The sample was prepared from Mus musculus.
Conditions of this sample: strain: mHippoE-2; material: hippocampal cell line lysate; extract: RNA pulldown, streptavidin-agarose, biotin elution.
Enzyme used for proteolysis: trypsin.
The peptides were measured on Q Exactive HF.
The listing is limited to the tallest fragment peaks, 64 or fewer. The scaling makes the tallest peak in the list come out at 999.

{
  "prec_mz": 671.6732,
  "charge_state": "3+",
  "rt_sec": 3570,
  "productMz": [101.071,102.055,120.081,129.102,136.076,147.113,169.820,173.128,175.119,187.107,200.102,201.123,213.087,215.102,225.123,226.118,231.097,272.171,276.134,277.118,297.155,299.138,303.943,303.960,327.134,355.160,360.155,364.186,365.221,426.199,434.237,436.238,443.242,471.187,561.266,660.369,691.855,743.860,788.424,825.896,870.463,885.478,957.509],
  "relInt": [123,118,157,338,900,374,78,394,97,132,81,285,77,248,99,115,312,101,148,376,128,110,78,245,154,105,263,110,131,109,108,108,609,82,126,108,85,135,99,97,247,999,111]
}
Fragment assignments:
175.119  y(1)+
272.171  y(2)+
660.369  y(6)+
788.424  y(7)+
885.478  y(8)+
443.242  y(8)++
215.102  b(2)+
561.266  b(5)+
434.237  y(8)-H2O++
187.107  a(2)+
297.155  int PAQ
426.199  int PAQE
101.071  imm. Q
102.055  imm. E
120.081  imm. F
Putative peptide: DVFQAAPAQEAPQTSSLPR (90%)
Modifications: none; Molecular formula: C87H137N25O30; Precursor error: +0.7 ppm; Intensity explained: 37%; Cleavages seen: 7 of 18; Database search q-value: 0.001; From protein: TRIO and F-actin-binding protein (Triobp, Q99KW3); Observed mass: 2011.998 Da